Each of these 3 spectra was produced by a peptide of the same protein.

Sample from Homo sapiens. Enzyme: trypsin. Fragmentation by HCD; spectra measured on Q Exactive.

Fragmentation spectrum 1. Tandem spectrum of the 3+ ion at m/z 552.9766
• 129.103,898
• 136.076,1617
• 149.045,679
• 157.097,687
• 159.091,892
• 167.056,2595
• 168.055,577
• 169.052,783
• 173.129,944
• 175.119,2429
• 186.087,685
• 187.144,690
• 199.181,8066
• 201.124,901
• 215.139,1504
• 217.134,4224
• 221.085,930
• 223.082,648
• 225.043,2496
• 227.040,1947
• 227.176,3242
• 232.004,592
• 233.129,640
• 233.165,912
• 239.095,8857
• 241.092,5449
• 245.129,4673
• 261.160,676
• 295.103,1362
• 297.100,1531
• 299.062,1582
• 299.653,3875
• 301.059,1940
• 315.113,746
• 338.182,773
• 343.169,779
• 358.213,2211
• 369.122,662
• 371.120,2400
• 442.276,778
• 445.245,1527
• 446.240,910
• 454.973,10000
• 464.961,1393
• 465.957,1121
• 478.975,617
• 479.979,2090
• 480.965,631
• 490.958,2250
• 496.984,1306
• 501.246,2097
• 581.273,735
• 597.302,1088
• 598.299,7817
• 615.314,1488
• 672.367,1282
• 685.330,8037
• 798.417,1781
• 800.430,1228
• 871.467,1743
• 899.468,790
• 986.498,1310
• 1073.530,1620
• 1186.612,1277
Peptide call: LLPFLSSTISPYYR
Assignment confidence: 99%
What each peak is:
* 136.076 = Y immonium
* 175.119 = y1
* 199.181 = a2
* 227.176 = b2
* 299.653 = y4++
* 338.182 = y2
* 343.169 = y5++
* 358.213 = internal-LPF
* 445.245 = internal-PFLS
* 501.246 = y3
* 581.273 = y4-NH3
* 598.299 = y4
* 685.330 = y5
* 798.417 = y6
* 899.468 = y7
* 986.498 = y8
* 1073.530 = y9
* 1186.612 = y10

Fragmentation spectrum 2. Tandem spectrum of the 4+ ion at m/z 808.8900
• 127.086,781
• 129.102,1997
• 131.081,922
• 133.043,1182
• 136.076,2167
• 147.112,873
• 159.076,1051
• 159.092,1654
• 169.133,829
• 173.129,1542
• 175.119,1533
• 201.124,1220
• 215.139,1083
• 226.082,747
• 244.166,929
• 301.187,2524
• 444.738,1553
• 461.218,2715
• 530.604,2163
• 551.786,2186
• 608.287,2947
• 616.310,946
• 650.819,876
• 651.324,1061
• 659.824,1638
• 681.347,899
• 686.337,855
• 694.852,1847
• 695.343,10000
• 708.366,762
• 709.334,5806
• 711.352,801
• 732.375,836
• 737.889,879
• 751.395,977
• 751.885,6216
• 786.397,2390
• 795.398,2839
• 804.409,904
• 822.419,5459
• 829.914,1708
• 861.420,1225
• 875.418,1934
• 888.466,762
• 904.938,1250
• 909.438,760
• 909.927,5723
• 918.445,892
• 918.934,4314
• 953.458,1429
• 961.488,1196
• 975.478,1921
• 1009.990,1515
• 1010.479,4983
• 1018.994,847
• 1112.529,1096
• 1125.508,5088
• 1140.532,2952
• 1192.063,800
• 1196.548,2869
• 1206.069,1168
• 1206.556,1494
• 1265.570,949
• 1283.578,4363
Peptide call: RYRLPSN[Deamidated]VDQ[Deamidated]SALSC[Carbamidomethyl]SLSADGMLTFC[Carbamidomethyl]GPK
Assignment confidence: 95%
What each peak is:
* 129.102 = y1-H2O
* 131.081 = internal-SA-CO
* 133.043 = C(cam) immonium
* 136.076 = Y immonium
* 147.112 = y1
* 159.076 = internal-SA
* 173.129 = internal-LS-CO
* 201.124 = internal-LS
* 215.139 = internal-LT
* 244.166 = y2
* 301.187 = y3
* 444.738 = b7++
* 461.218 = y4
* 530.604 = b14+++
* 551.786 = b9++
* 608.287 = y5
* 616.310 = b10++
* 650.819 = b11-H2O++
* 651.324 = b11-H2O++ 13C
* 659.824 = b11++
* 686.337 = b12-H2O++
* 695.343 = b12++
* 709.334 = y6
* 751.885 = b13++
* 786.397 = b14-H2O++
* 795.398 = b14++
* 804.409 = y7-H2O
* 822.419 = y7
* 875.418 = b15++
* 888.466 = b7
* 909.927 = b16-H2O++
* 918.934 = b16++
* 953.458 = y8
* 975.478 = b17++
* 1009.990 = b18-H2O++
* 1010.479 = y9
* 1018.994 = b18++
* 1125.508 = y10
* 1140.532 = b21++
* 1196.548 = y11
* 1265.570 = y12-H2O
* 1283.578 = y12

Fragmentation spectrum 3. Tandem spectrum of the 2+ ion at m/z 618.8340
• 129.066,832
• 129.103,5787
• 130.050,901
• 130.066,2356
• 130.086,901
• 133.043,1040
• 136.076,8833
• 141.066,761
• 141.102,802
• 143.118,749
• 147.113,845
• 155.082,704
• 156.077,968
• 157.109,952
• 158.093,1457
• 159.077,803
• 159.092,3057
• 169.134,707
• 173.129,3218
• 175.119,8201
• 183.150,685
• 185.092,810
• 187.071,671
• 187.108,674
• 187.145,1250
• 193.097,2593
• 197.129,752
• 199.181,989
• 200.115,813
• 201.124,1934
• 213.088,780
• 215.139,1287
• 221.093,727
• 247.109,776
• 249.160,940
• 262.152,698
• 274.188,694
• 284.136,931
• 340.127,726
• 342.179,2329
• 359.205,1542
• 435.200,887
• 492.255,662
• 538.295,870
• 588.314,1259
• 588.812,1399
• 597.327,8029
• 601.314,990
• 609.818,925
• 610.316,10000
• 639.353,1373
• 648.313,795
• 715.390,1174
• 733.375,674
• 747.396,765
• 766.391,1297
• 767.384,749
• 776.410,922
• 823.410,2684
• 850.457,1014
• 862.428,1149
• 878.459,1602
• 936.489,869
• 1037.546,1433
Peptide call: [Carbamyl]-RTLGPFYPSR
Assignment confidence: 85%
What each peak is:
* 136.076 = Y immonium
* 155.082 = internal-GP
* 157.109 = y1-H2O
* 158.093 = y1-NH3
* 175.119 = y1
* 185.092 = internal-PS
* 187.145 = internal-TL-CO
* 197.129 = internal-TL-H2O
* 200.115 = b1
* 215.139 = internal-TL
* 262.152 = y2
* 284.136 = b2-NH3
* 342.179 = y3-NH3
* 359.205 = y3
* 609.818 = precursor-H2O++
* 610.316 = precursor-NH3++
* 715.390 = b6
* 766.391 = y6
* 823.410 = y7
* 850.457 = a7
* 878.459 = b7
* 936.489 = y8
* 1037.546 = y9

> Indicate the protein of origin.
Alpha-crystallin A chain (CRYAA, P02489).

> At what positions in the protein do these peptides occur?
RTLGPFYPSR (12-21), LLPFLSSTISPYYR (36-49), RYRLPSNVDQSALSCSLSADGMLTFCGPK (117-145).

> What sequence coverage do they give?
They cover 53 of 173 residues (31%).